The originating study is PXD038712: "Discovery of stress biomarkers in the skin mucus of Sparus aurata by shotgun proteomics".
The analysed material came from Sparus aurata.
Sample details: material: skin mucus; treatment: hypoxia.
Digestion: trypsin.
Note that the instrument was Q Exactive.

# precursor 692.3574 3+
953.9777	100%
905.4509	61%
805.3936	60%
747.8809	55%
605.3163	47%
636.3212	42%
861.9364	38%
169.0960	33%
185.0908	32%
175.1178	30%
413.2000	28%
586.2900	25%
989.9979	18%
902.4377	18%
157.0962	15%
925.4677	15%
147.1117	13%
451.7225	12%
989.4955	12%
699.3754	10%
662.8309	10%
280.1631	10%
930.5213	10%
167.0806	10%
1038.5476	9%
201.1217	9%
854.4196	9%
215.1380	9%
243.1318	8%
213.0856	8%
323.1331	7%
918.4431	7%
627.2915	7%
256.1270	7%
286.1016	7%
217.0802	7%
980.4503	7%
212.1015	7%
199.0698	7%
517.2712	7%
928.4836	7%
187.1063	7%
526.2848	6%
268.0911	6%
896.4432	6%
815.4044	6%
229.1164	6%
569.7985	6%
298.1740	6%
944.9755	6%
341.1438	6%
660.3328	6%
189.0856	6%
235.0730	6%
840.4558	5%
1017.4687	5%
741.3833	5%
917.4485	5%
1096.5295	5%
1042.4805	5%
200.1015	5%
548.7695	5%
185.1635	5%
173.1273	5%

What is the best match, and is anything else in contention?
PAPSLDIGDAGRPSPAAPTER
Match probability: 99%
Close rivals: none

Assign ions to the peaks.
- 157.10: int PS-CO
- 167.08: int PS-H2O
- 169.10: b2
- 173.13: int SL-CO
- 175.12: y1
- 185.09: int PS
- 201.12: int SL
- 229.12: int LD
- 256.13: int APS
- 280.16: int PSL-H2O
- 298.17: int PSL
- 413.20: int PSLD
- 526.28: int PSLDI
- 569.80: y11²⁺
- 605.32: y12²⁺
- 636.32: y19³⁺
- 662.83: y13²⁺
- 741.38: y7
- 747.88: y15²⁺
- 805.39: y16²⁺
- 861.94: y17²⁺
- 896.44: y18-H2O²⁺
- 905.45: y18²⁺
- 925.47: y9
- 944.98: y19-H2O²⁺
- 953.98: y19²⁺
- 989.50: y20²⁺
- 990.00: y20²⁺ isotope